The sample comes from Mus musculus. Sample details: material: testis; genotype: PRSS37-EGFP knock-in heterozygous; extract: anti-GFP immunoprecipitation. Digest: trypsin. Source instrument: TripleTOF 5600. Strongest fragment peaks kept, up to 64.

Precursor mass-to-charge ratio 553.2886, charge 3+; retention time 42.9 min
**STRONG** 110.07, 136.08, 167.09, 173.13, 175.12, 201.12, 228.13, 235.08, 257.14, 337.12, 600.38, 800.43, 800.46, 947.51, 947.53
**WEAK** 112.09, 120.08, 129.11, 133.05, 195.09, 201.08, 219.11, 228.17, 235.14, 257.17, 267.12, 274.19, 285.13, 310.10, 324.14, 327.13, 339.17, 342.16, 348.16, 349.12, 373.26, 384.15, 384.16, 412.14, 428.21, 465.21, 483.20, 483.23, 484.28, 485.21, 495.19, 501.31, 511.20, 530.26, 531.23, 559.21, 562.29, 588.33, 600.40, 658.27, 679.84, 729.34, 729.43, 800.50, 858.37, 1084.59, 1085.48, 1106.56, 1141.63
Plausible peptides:
* SLVGC(cam)GHFAEVQVVR (confidence 99%)
Formula: C72H116N22O21S; Precursor error: +2.0 ppm; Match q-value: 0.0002; Residues whose order the peaks leave open: S1-L2, G4-C5, V14-R15
Peak labels: 173.13: a(2), 947.53: y(8), 110.07: imm H, 800.46: y(7), 201.12: b(2), 600.38: y(5), 348.16: int(FAE), 412.14: int(GC(cam)GH), 729.43: y(6), 120.08: imm F, 501.31: y(4), 679.84: y(12)²⁺, 1084.59: y(9), 1141.63: y(10), 484.28: y(4)-NH3, 342.16: int(GHF), 274.19: y(2), 373.26: y(3), 112.09: imm R-NH3